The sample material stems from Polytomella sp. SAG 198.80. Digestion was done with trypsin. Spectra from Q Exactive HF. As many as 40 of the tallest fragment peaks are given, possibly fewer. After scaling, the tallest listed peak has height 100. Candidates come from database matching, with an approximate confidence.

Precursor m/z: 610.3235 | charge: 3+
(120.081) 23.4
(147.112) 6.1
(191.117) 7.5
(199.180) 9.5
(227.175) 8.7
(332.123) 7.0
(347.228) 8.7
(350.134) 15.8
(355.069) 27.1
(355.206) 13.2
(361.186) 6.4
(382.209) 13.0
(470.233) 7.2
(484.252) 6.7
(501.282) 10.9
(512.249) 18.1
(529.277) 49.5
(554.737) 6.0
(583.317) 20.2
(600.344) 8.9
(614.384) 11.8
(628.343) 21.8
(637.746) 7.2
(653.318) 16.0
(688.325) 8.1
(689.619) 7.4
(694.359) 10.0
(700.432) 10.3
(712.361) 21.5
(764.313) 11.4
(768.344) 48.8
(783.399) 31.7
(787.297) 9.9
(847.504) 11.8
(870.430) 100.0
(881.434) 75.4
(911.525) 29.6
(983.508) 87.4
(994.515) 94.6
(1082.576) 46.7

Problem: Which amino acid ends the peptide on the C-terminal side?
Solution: Lysine, written K.

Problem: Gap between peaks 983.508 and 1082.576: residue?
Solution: A gap of 99.068 fits valine (V), residue mass 99.068.

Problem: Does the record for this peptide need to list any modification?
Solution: None to report.

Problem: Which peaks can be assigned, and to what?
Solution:
y1 +K	147.112
y3 +HA	355.206
y4 +D	470.233
y5 +L	583.317
y6 +E	712.361
y7 +A	783.399
y8 +S	870.430
y9 +L	983.508
y10 +V	1082.576
y6-18	694.359
a2	191.117
internal NFV	361.186
internal PGIN	382.209
internal PGINF	529.277
internal PGINFV	628.343
imm. F	120.081

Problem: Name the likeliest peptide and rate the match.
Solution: {"FAPGINFVLSAELDHAK": "very high, 99%"}
Another precursor seems to contribute: ILILDEFTTR/2 at m/z 610.85, with b2 227.175, y5 653.318, y6 768.344, y7 881.434, y8 994.515